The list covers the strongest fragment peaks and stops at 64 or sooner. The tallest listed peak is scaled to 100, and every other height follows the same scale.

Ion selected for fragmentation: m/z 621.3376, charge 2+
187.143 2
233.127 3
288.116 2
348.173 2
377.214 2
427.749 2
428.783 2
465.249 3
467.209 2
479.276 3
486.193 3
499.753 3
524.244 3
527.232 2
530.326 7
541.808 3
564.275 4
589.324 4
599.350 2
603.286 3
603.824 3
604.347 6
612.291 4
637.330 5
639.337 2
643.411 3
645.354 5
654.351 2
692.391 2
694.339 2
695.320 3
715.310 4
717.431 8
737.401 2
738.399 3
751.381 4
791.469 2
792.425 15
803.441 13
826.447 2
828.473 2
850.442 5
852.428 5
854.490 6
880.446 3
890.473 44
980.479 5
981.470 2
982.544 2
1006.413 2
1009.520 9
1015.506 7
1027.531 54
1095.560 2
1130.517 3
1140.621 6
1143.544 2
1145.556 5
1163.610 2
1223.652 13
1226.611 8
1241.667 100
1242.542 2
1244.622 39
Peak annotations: y4 (530.33) | y5 +L (643.41) | y6 +C[+57.0215] (803.44) | y7 +S (890.47) | y8 +H (1027.53) | y9 +L (1140.62) | y8-H2O (1009.52) | a2 (187.14) | parent (1241.67)
Match: TLHSC[+57.0215]LELLR
Confidence: 99%
Formula: C53H92N16O16S
Protein: Double-strand break repair protein MRE11 (Mre11, Q61216)
Organism: Mus musculus
Measured neutral mass: 1240.661 Da

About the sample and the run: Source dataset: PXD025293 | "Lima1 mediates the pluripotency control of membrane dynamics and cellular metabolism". The origin of the sample is Mus musculus. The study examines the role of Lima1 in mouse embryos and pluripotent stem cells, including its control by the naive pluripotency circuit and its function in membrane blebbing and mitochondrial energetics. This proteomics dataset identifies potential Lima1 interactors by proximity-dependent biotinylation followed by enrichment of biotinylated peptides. Experimental condition: treatment: proximity-dependent biotinylation of Lima1 interactors; extract: anti-biotin antibody enrichment of biotinylated peptides. Proteolytic enzyme: trypsin. Data acquired on timsTOF Pro. The peak lists were processed by MaxQuant, which moves fragments of known charge to their 1+ m/z.